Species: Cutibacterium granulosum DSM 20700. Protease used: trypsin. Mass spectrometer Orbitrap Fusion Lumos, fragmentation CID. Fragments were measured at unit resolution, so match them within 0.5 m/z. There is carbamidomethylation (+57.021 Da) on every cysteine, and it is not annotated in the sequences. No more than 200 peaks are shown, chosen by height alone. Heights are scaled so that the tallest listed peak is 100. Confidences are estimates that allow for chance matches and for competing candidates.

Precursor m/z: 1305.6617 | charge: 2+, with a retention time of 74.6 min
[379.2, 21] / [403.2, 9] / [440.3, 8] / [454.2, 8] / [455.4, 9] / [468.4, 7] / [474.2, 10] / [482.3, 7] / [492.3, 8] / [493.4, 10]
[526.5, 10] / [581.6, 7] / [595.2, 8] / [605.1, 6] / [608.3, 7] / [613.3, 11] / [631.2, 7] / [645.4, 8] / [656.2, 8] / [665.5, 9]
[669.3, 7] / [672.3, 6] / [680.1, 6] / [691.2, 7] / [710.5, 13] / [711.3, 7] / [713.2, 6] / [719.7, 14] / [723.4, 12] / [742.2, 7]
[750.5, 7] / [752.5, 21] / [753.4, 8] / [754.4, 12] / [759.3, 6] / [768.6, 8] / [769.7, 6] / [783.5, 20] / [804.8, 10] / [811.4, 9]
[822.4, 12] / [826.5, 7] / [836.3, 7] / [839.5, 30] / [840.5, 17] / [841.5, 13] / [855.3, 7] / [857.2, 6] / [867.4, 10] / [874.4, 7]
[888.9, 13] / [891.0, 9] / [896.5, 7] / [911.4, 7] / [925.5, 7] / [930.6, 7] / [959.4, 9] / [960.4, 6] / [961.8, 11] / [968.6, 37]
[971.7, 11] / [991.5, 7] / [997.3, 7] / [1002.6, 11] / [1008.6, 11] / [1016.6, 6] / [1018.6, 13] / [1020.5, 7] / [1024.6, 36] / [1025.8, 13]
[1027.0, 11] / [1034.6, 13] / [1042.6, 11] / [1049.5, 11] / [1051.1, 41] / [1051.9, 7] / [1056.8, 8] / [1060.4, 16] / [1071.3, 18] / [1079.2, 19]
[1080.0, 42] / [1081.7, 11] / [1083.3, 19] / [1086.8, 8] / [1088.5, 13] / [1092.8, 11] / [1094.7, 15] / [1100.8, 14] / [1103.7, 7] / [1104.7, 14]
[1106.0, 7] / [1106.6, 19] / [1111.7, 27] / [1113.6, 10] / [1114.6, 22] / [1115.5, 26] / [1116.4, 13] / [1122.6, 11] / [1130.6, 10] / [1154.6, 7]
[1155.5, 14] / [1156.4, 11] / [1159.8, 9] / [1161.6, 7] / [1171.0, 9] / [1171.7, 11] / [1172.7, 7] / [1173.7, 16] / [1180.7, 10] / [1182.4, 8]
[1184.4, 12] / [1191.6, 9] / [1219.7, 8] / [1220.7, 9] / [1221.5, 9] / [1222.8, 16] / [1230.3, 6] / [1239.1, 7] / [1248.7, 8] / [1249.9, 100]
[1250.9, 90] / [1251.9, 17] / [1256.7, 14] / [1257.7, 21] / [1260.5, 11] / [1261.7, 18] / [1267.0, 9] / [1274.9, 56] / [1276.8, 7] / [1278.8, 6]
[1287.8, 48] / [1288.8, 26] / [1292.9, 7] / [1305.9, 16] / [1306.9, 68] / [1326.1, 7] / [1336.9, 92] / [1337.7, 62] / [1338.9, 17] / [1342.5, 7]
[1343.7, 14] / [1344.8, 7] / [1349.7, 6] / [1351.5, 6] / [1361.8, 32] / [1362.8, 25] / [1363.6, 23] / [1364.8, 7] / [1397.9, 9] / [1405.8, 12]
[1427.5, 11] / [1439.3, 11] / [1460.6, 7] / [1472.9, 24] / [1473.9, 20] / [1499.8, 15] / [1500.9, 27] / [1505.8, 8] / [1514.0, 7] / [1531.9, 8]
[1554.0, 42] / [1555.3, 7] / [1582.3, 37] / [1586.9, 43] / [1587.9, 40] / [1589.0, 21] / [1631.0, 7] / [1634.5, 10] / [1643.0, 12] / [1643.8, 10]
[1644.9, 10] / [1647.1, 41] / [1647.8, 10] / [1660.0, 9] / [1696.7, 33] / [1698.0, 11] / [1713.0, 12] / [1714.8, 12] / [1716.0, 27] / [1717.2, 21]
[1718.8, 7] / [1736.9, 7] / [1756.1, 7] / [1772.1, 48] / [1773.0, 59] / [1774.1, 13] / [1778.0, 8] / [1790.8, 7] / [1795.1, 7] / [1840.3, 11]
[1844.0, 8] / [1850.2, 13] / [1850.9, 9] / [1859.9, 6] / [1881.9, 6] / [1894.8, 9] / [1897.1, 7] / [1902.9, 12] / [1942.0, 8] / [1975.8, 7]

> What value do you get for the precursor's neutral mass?
Evaluating 2 × (m/z − 1.00728) gives 2609.309 Da.

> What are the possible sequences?
VAVIAGPCAGGASYSPALTDFIIMTK
ID confidence: high

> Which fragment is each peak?
* 379.2 = y3
* 492.3 = y4
* 493.4 = b6-H2O
* 752.5 = y6
* 753.4 = y6 M+1
* 768.6 = b8
* 839.5 = b9
* 840.5 = b9 M+1
* 896.5 = b10
* 925.5 = a11
* 968.6 = y8
* 1024.6 = b12
* 1079.2 = y21^2+
* 1081.7 = y9
* 1111.7 = b13
* 1220.7 = y24^2+
* 1249.9 = y11
* 1250.9 = y11 M+1
* 1256.7 = b14-H2O
* 1274.9 = b14
* 1336.9 = y12
* 1337.7 = y12 M+1
* 1343.7 = b15-H2O
* 1344.8 = b15-H2O M+1
* 1361.8 = b15
* 1362.8 = b15 M+1
* 1499.8 = y13
* 1586.9 = y14
* 1587.9 = y14 M+1
* 1643.0 = b18
* 1643.8 = b18 M+1
* 1714.8 = y16
* 1772.1 = y17
* 1773.0 = y17 M+1